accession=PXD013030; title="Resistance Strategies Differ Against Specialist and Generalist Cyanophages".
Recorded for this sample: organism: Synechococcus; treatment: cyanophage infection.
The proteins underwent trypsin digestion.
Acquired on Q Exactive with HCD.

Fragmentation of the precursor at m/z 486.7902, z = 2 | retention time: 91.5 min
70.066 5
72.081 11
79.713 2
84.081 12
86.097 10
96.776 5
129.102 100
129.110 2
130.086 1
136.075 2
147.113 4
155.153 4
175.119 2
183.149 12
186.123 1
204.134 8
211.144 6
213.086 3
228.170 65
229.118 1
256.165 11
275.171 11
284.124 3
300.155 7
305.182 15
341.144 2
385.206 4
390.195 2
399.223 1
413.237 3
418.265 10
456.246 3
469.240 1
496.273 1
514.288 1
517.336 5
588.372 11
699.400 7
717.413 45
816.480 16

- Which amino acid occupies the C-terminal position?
  Lysine (K)

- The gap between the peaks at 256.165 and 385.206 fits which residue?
  The gap comes to 129.041. The residue that fits is glutamate (E), residue mass 129.043.

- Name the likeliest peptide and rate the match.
    [+57.0215]-VVEAVLTGK (0.85)

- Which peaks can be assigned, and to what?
  72.081	Imm-V
84.081	Imm-K-NH3
86.097	Imm-L/I
129.102	a1+
130.086	y1-NH3+
147.113	y1+
186.123	y2-H2O+
204.134	y2+
228.170	a2+
229.118	int. VE
256.165	b2+
300.155	int. VEA
305.182	y3+
385.206	b3+
399.223	int. VEAV
413.237	int. EAVL
418.265	y4+
456.246	b4+
517.336	y5+
588.372	y6+
699.400	y7-H2O+
717.413	y7+
816.480	y8+